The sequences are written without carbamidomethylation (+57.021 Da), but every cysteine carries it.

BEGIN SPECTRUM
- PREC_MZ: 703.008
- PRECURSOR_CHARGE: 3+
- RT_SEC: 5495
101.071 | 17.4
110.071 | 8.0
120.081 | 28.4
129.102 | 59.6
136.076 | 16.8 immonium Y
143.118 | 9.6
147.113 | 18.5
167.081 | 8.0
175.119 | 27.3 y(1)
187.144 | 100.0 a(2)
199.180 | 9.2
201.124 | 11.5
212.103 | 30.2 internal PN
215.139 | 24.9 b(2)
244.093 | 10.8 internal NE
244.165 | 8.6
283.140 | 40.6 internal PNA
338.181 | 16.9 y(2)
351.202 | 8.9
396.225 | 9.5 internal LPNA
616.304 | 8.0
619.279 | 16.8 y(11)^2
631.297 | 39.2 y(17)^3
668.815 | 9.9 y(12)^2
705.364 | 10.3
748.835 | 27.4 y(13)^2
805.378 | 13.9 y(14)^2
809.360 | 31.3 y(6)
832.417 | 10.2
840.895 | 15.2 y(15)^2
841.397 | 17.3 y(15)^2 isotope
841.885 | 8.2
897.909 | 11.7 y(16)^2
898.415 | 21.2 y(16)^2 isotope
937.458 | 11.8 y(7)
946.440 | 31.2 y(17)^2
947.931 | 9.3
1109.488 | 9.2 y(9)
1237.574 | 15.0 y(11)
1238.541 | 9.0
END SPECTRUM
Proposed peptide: TLPNAICVGAGDKPMNEYR with an M+1 precursor, probability 85%
Mods: only the fixed ones | Molecular formula: C89H144N26O29S2 | Calculated monoisotopic mass: 2105.0034 Da | Intensity explained: 69% | Bond coverage: 12 of 18 | Species: Homo sapiens | Observed mass: 2106.002 Da (M+1 peak) | Order not fixed by the main ion series: T1-L2, G9-A10, G11-D12, P14-E17

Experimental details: Species: Homo sapiens. The study explains cell-type-specific proliferative responses to erythropoietin through the abundance of AKT and ERK pathway proteins, combining quantitative measurements with mathematical modelling. This dataset is a label-free, proteome-wide quantification of unstimulated primary human erythroid progenitor (CFU-E) cells from three healthy donors. Copy numbers were estimated with the proteomic ruler method to parameterise the model. Experimental condition: strain: primary erythroid progenitor (CFU-E) cells; material: whole cell lysate; clinical group: healthy donor; treatment: unstimulated, growth factor deprived; method: label-free LC-MS/MS, Q Exactive. The proteins were cleaved with trypsin. Fragmentation method: HCD.